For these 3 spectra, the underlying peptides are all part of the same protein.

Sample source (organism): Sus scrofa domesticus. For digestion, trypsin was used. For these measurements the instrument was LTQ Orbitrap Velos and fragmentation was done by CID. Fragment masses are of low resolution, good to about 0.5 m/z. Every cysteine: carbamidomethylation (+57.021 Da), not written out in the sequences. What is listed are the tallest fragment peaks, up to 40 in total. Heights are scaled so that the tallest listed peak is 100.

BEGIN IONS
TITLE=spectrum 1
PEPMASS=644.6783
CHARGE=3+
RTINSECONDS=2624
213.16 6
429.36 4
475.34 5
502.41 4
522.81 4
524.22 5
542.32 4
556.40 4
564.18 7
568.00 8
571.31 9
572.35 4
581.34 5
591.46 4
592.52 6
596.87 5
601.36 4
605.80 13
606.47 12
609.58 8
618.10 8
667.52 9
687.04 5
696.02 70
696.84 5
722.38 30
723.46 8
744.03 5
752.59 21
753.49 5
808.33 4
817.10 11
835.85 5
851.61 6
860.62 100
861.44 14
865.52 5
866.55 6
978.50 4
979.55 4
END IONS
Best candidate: VLSELGGKAQNLSAM(ox)EIR
Probability: 0.99
Ion assignments:
- 564.18: y4+
- 722.38: y6+ +SA
- 475.34: y8++ +NL
- 667.52: y12++
- 696.02: y13++ +G
- 752.59: y14++ +L
- 817.10: y15++ +E
- 860.62: y16++ +S
- 213.16: b2+ +VL
- 429.36: b4+ +SE
- 542.32: b5+ +L
- 605.80: b12++
- 581.34: b6-H2O+
- 571.31: a6+
- 723.46: y6+ iso1

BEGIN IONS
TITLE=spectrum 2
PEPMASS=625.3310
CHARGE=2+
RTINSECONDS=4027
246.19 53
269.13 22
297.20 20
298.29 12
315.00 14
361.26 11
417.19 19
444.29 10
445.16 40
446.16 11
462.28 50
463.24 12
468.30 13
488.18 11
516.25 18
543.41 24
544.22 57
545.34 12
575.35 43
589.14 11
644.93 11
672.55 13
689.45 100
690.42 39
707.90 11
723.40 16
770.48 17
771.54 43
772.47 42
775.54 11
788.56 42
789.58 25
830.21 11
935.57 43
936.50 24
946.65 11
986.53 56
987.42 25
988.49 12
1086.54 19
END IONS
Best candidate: QWFVNITDVK
Probability: 0.99
Ion assignments:
- 246.19: y2+ +VK
- 361.26: y3+ +D
- 575.35: y5+ +IT
- 689.45: y6+ +N
- 788.56: y7+ +V
- 935.57: y8+ +F
- 468.30: y8++
- 297.20: b2-H2O+
- 445.16: b3-NH3+
- 543.41: b4-H2O+
- 544.22: b4-NH3+
- 986.53: b8-H2O+
- 1086.54: b9-NH3+
- 444.29: b3-H2O+ or y4-H2O+
- 462.28: y4+ or b3+
- 770.48: b6-H2O+ or y7-H2O+
- 446.16: b3-NH3+ iso1
- 545.34: b4-NH3+ iso1
- 690.42: y6+ iso1
- 789.58: y7+ iso1
- 936.50: y8+ iso1
- 987.42: b8-H2O+ iso1

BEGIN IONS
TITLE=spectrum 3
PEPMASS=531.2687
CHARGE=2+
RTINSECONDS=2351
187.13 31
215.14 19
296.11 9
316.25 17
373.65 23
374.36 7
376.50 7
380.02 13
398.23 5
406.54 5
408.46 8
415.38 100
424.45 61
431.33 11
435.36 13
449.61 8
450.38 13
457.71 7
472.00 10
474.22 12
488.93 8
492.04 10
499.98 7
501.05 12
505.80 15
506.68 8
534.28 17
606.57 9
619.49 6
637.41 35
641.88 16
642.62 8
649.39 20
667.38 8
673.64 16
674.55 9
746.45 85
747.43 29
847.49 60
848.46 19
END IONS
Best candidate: TLTPDVMER
Probability: 0.99
Ion assignments:
- 435.36: y3+ +MER
- 534.28: y4+ +V
- 649.39: y5+ +D
- 746.45: y6+ +P
- 847.49: y7+ +T
- 424.45: y7++
- 215.14: b2+ +TL
- 316.25: b3+ +T
- 415.38: y7-H2O++
- 472.00: y8-H2O++
- 187.13: a2+
- 747.43: y6+ iso1
- 848.46: y7+ iso1

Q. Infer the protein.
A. Isoleucine--tRNA ligase, mitochondrial (IARS2, A0A0B8RZH4).

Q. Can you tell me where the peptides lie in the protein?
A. VLSELGGKAQNLSAMEIR (92-109), QWFVNITDVK (408-417), TLTPDVMER (876-884).

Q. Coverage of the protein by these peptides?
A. Coverage = 37/940 residues = 4%.